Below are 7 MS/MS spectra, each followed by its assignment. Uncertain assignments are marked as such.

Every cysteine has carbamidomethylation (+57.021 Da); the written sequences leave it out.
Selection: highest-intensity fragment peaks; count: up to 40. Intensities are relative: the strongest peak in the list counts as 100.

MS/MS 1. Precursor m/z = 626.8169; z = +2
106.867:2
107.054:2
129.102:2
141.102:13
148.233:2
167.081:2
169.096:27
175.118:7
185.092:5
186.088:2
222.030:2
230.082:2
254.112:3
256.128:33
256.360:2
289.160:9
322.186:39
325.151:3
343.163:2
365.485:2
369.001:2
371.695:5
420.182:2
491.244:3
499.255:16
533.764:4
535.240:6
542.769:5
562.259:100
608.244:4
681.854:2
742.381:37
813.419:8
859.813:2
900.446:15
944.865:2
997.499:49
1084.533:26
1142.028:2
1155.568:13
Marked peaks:
ion	m/z
y1+	175.118
y2+	289.160
y6+	742.381
y6++	371.695
y7+	813.419
y8+	900.446
y9+	997.499
y9++	499.255
y10+	1084.533
y10++	542.769
y11+	1155.568
b2+	169.096
b3+	256.128
y10-H2O++	533.764
a2+	141.102
internal SP-H2O	167.081
internal SP	185.092
Peptide call: PASPSAPLQDNR (very high)
Mods: none
Molecular formula: C52H85N17O19
Explained intensity: 59%
Cleavages seen: 8 of 11
Measured neutral mass: 1251.619 Da
Stretches of unproven order: P7-D10

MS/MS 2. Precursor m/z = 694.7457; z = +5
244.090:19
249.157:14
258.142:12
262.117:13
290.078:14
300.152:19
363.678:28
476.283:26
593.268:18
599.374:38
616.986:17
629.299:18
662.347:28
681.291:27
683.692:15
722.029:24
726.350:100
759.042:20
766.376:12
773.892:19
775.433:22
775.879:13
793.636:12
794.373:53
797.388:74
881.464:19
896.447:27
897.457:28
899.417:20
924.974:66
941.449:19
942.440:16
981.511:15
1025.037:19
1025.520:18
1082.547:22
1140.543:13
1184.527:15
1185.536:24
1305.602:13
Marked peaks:
ion	m/z
y5+	599.374
y10+	1305.602
y12++	773.892
y14++	881.464
y15++	924.974
y15+++	616.986
y16++	981.511
y17++	1025.037
y17+++	683.692
y18++	1082.547
y18+++	722.029
b3+	300.152
b6+	662.347
b7+	775.433
y2-H2O+	258.142
internal LAKY	476.283
Peptide call: ADLAKYICENQDSISSKLKECCEKPLLEK (high)
Mods: only the fixed ones
Molecular formula: C147H245N39O51S3
Explained intensity: 38%
Cleavages seen: 11 of 28
Measured neutral mass: 3468.692 Da
Stretches of unproven order: A1-L3, A4-Y6, C8-Q11, S16-K17, L18-K19, E20-K24, P25-K29

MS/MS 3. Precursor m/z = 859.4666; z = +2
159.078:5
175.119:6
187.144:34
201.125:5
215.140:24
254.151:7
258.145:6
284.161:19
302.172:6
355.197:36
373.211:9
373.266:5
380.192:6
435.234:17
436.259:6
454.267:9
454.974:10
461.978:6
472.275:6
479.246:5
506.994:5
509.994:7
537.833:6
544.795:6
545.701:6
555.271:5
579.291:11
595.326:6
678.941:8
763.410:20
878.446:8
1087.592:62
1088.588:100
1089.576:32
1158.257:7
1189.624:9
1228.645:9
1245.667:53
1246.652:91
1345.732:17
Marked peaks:
ion	m/z
y1+	175.119
y3+	435.234
y5+	579.291
y7+	763.410
y8+	878.446
y10+	1088.588
y10++	544.795
y11+	1189.624
y11++	595.326
y12+	1246.652
y13+	1345.732
b2+	215.140
b3+	302.172
b4+	373.211
b5+	472.275
y12-H2O+	1228.645
b3-H2O+	284.161
b4-H2O+	355.197
b5-H2O+	454.267
a2+	187.144
internal SA	159.078
internal LS	201.125
internal SAV	258.145
Peptide call: TLSAVGTPLN(deam)ALGSPYR (very high)
Mods: deamidation on N10
Molecular formula: C76H124N20O25
Explained intensity: 66%
Cleavages seen: 11 of 16
Measured neutral mass: 1716.919 Da
Stretches of unproven order: T1-L2, P8-L9, A11-L12, G13-S14, P15-Y16

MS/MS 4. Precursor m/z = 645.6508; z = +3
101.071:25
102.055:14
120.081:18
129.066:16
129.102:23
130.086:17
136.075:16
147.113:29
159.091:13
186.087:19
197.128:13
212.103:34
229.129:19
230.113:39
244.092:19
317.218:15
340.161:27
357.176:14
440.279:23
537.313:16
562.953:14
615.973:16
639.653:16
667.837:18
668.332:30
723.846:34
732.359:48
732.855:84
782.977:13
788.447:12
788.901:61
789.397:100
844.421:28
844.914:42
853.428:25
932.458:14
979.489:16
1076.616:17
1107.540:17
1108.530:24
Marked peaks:
ion	m/z
y1+	147.113
y3+	317.218
y8+	979.489
y9+	1108.530
y11++	668.332
y12++	732.855
y13++	789.397
y14++	853.428
y16++	932.458
b2+	129.066
b3+	230.113
y1-H2O+	129.102
y1-NH3+	130.086
y12-H2O++	723.846
y14-H2O++	844.421
y14-NH3++	844.914
b3-H2O+	212.103
b4-H2O+	340.161
a2+	101.071
parent-H2O+++	639.653
internal EN	244.092
internal IEN	357.176
E immonium	102.055
F immonium	120.081
Peptide call: AGTQIENIEEDFRN(deam)GLK (moderate) / AGTQIENIEEDFRDGLK (very low)
Measured neutral mass: 1933.931 Da

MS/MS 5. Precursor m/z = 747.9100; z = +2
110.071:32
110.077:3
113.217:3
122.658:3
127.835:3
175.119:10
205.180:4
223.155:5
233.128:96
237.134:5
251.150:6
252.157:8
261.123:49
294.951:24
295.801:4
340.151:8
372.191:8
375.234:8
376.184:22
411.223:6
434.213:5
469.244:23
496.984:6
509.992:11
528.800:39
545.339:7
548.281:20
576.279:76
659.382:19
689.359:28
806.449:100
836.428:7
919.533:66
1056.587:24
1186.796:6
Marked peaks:
ion	m/z
y1+	175.119
y3+	375.234
y5+	545.339
y6+	659.382
y7+	806.449
y8+	919.533
y9+	1056.587
y9++	528.800
b3+	340.151
b5+	576.279
b6+	689.359
b7+	836.428
a5+	548.281
internal HI-CO	223.155
internal VH	237.134
internal HI	251.150
H immonium	110.071
Peptide call: (pyro)-QIDVHIFNAVSLR (very high)
Mods: cyclisation to pyroglutamate on the N-terminus
Molecular formula: C68H107N19O19
Explained intensity: 62%
Cleavages seen: 8 of 12
Measured neutral mass: 1493.805 Da
Stretches of unproven order: Q1-D3, A9-V10, S11-L12

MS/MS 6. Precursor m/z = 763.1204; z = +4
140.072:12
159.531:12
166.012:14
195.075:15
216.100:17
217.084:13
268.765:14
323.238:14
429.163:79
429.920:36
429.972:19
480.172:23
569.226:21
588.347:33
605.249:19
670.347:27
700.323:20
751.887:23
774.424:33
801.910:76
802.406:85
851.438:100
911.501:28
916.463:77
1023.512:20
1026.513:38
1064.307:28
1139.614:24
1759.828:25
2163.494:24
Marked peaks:
ion	m/z
y5+	588.347
y6+	774.424
y7+	911.501
y8+	1026.513
y9+	1139.614
y13++	801.910
y14++	851.438
y17++	1023.512
b6+	605.249
b4-H2O+	429.163
b7-H2O+	700.323
internal SQ	216.100
internal TD	217.084
y13++ 13C	802.406
Peptide call: ETDTSALAAGSSQEVTYAQLDHWALTQR (high)
Mods: none
Molecular formula: C130H201N37O48
Explained intensity: 60%
Cleavages seen: 9 of 27
Measured neutral mass: 3048.452 Da
Stretches of unproven order: E1-A6, L7-S11, S12-E14, T16-Q19, A24-R28

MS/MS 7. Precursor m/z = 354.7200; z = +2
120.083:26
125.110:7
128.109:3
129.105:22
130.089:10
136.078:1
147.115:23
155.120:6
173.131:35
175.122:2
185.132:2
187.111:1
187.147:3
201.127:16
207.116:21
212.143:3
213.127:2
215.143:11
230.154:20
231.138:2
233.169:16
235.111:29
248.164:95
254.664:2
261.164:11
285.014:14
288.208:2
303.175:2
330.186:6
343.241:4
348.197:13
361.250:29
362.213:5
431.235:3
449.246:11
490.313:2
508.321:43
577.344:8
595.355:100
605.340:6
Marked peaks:
ion	m/z
y1+	147.115
y2+	248.164
y3+	361.250
y4+	508.321
y4++	254.664
y5+	595.355
b2+	201.127
b3+	348.197
y1-H2O+	129.105
y1-NH3+	130.089
y2-H2O+	230.154
y2-NH3+	231.138
y3-H2O+	343.241
y4-H2O+	490.313
y5-H2O+	577.344
b3-H2O+	330.186
a2+	173.131
internal IT-CO	187.147
internal SF-CO	207.116
internal IT	215.143
internal FI-CO	233.169
internal SF	235.111
internal FI	261.164
internal FIT	362.213
internal SFIT	449.246
F immonium	120.083
Peptide call: LSFITK (moderate) / ISFLTK (very low)
Measured neutral mass: 707.425 Da

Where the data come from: This sample is of Homo sapiens origin. For digestion, trypsin was used. Fragmented using HCD.